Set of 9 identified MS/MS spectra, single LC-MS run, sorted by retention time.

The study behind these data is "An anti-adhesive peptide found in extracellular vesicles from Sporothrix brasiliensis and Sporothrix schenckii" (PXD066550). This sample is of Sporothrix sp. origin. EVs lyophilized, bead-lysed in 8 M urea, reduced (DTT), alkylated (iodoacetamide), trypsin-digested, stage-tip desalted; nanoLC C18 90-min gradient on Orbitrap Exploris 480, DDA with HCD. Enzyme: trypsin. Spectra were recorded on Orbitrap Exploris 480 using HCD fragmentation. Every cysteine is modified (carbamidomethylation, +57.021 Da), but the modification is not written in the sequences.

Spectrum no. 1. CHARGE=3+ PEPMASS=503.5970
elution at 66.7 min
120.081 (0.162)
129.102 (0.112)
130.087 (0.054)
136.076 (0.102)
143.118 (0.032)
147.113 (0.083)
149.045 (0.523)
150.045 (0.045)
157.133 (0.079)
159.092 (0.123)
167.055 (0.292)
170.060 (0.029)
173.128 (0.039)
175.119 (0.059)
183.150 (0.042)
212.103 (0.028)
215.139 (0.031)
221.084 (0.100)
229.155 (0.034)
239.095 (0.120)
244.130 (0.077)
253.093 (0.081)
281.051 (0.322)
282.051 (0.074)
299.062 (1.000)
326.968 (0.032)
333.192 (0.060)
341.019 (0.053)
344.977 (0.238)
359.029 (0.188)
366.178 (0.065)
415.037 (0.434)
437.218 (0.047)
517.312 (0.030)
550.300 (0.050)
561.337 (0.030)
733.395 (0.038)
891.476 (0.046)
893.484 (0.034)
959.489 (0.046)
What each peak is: 147.113 (y1), 333.192 (y2), 517.312 (y4), 733.395 (y6), 959.489 (y8), 437.218 (b4), 550.300 (b5), 129.102 (y1-H2O), 130.087 (y1-NH3), 157.133 (a2), 159.092 (immonium W)
Candidate: ALDHLPESEALWK
Confidence: 90%
Formula: C69H105N17O21

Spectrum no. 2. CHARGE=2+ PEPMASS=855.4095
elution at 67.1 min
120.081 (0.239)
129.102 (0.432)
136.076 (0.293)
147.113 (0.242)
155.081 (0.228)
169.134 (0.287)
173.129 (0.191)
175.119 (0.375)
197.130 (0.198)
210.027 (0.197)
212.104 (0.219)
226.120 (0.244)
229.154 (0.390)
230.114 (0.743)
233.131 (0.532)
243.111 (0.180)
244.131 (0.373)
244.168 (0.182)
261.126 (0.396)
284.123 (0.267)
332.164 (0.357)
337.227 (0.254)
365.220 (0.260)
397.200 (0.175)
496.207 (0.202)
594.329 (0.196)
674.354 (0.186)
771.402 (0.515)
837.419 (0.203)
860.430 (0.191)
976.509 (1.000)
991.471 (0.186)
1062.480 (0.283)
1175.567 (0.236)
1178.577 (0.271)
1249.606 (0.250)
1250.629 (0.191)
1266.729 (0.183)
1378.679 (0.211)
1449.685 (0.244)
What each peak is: 175.119 (y1), 976.509 (y8), 1178.577 (y10), 1249.606 (y11), 1449.685 (y13), 261.126 (b2), 332.164 (b3), 197.130 (b2-CH4SO), 233.131 (a2), 284.123 (int DPA), 136.076 (immonium Y)
Candidate: M[+15.9949]LAEASDPAYLDEIR
Confidence: 90%
Formula: C73H116N18O27S

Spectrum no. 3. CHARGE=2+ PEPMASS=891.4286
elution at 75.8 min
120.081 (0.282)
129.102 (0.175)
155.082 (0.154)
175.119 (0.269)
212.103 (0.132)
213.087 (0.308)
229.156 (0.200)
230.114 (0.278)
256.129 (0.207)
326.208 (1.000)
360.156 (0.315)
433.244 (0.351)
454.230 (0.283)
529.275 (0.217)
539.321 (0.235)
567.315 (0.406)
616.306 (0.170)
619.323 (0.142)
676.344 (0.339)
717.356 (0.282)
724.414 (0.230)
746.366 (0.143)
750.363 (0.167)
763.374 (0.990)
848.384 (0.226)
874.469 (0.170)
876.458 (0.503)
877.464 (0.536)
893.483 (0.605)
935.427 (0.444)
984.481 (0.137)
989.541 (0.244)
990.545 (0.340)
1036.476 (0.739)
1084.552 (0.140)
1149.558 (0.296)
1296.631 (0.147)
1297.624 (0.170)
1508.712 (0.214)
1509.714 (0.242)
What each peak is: 175.119 (y1), 529.275 (y4), 616.306 (y5), 717.356 (y6), 935.427 (y8), 1036.476 (y9), 1149.558 (y10), 1296.631 (y11), 1508.712 (y13), 746.366 (b7), 155.082 (b2-H2O), 256.129 (b3-H2O), 360.156 (int PDF), 120.081 (immonium F), 1297.624 (y11 13C), 1509.714 (y13 13C)
Candidate: ATTPDFLTSMTSPQER
Confidence: 99%
Formula: C75H120N20O28S

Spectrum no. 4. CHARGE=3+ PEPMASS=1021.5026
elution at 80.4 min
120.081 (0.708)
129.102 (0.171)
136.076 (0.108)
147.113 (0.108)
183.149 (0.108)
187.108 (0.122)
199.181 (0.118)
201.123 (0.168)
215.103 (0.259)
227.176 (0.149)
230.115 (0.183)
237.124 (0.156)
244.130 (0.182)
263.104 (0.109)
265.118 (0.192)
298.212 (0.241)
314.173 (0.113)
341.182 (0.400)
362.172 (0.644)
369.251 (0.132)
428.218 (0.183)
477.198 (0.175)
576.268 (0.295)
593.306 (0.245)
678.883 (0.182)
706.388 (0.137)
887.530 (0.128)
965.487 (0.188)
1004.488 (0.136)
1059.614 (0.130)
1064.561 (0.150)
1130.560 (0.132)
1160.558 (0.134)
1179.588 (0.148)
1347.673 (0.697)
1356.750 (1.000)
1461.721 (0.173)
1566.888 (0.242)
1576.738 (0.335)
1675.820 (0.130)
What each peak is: 147.113 (y1), 887.530 (y8), 1059.614 (y10), 1356.750 (y13), 678.883 (y13++), 1566.888 (y15), 215.103 (b2), 362.172 (b3), 576.268 (b5), 129.102 (y1-H2O), 187.108 (a2), 263.104 (int DF), 314.173 (int VDV), 477.198 (int DFVD), 120.081 (immonium F), 136.076 (immonium Y)
Candidate: VDFVDVEYADDNNPLPAETASQNVALKK
Confidence: 90%
Formula: C134H208N34O48

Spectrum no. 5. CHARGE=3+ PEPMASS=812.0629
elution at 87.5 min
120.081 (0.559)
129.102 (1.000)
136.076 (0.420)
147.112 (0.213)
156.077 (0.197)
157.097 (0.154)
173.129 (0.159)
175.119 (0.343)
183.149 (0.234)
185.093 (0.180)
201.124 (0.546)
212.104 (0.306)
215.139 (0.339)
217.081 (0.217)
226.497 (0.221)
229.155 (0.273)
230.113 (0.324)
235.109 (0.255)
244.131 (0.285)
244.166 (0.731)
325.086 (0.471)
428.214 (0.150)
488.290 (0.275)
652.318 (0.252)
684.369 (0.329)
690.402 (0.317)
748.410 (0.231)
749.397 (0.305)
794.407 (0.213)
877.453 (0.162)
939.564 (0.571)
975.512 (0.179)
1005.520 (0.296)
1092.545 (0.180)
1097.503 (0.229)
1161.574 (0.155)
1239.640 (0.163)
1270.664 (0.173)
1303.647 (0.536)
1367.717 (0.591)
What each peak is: 175.119 (y1), 749.397 (y7), 877.453 (y8), 1005.520 (y10), 1092.545 (y11), 1303.647 (y13), 652.318 (y13++), 201.124 (a2), 120.081 (immonium F)
Candidate: DITGMDAVSLQPNSGAQGEFAGLR
Confidence: 90%
Formula: C102H164N30O37S

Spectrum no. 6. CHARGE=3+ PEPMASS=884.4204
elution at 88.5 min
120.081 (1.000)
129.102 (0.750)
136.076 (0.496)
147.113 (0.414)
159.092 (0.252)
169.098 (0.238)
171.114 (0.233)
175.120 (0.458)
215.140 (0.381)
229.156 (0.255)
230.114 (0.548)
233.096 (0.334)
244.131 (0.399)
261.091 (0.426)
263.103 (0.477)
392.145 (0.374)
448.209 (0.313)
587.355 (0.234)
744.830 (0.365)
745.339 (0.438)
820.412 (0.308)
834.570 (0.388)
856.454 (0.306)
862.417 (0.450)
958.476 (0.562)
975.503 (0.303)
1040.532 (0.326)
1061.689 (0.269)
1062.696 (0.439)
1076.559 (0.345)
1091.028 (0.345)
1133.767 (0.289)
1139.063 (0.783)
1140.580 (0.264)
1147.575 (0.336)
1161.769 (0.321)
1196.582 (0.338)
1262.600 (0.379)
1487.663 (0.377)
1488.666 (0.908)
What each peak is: 175.120 (y1), 587.355 (y5), 975.503 (y8), 958.476 (y17++), 1139.063 (y20++), 261.091 (b2), 233.096 (a2), 136.076 (immonium Y), 159.092 (immonium W)
Candidate: MENPTYSSVLDRDAPWSDAELVR
Confidence: 90%
Formula: C114H175N31O40S

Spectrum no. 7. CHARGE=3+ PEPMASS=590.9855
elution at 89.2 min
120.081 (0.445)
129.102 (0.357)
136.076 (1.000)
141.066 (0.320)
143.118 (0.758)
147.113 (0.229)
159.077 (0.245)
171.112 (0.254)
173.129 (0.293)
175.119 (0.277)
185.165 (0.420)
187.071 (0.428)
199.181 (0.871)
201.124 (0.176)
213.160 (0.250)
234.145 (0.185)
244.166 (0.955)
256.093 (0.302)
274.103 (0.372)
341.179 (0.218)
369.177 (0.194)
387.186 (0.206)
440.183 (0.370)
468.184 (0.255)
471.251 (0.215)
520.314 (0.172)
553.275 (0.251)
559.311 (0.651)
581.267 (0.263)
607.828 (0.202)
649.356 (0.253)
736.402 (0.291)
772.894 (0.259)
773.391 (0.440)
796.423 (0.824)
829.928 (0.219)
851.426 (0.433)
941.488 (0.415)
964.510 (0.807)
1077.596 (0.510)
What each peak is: 175.119 (y1), 736.402 (y6), 851.426 (y7), 964.510 (y8), 1077.596 (y9), 607.828 (y10++), 772.894 (y13++), 649.356 (y11-H2O++), 199.181 (a2), 468.184 (int DNTH), 120.081 (immonium F), 773.391 (y13++ 13C)
Candidate: IIDNTHLLDATEIFR
Confidence: 99%
Formula: C79H127N21O25

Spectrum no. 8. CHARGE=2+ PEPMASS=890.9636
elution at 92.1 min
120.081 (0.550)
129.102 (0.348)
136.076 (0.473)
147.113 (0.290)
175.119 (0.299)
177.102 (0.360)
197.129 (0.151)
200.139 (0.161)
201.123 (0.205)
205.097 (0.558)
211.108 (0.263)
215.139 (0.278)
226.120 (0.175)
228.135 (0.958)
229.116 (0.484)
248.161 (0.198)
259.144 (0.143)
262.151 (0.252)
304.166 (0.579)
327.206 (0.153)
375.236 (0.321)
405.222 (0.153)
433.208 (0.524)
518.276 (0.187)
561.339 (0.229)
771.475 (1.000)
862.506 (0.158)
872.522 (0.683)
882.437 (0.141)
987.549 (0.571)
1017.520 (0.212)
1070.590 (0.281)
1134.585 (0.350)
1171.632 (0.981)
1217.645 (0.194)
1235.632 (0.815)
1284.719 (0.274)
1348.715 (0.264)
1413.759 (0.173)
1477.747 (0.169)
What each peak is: 175.119 (y1), 262.151 (y2), 375.236 (y3), 561.339 (y5), 771.475 (y7), 872.522 (y8), 987.549 (y9), 1134.585 (y10), 1235.632 (y11), 1348.715 (y12), 1477.747 (y13), 205.097 (b2), 304.166 (b3), 433.208 (b4), 1070.590 (y10-CH4SO), 1171.632 (y11-CH4SO), 1284.719 (y12-CH4SO), 1413.759 (y13-CH4SO), 177.102 (a2), 197.129 (int IT-H2O), 201.123 (int LS), 215.139 (int IT), 120.081 (immonium F)
Candidate: GFVEITM[+15.9949]DTPLSVLSR
Confidence: 99%
Formula: C78H129N19O26S

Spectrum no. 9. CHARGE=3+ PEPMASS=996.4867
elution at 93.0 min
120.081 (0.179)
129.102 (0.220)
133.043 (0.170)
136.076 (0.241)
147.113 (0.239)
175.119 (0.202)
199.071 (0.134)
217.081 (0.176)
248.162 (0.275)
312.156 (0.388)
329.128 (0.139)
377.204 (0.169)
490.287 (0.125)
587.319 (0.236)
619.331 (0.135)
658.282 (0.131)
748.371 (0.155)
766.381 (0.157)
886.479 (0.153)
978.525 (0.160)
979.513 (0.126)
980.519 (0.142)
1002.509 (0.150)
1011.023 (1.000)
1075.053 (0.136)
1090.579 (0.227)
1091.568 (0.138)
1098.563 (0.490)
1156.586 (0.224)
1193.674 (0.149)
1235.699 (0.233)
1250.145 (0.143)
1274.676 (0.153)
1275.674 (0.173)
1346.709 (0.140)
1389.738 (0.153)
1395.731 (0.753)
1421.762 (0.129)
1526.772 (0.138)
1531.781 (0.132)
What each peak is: 147.113 (y1), 248.162 (y2), 377.204 (y3), 490.287 (y4), 619.331 (y5), 748.371 (y6), 1090.579 (y9), 1389.738 (y12), 1011.023 (y17++), 1075.053 (y19++), 1156.586 (y20++), 217.081 (b2), 129.102 (y1-H2O), 1002.509 (y17-NH3++), 199.071 (b2-H2O), 312.156 (b3-H2O), 658.282 (b6-H2O), 133.043 (immonium C(cam)), 136.076 (immonium Y)
Candidate: DTLCSVYGAPPNHWSIVTQIEEIETK
Confidence: 90%
Formula: C132H203N33O44S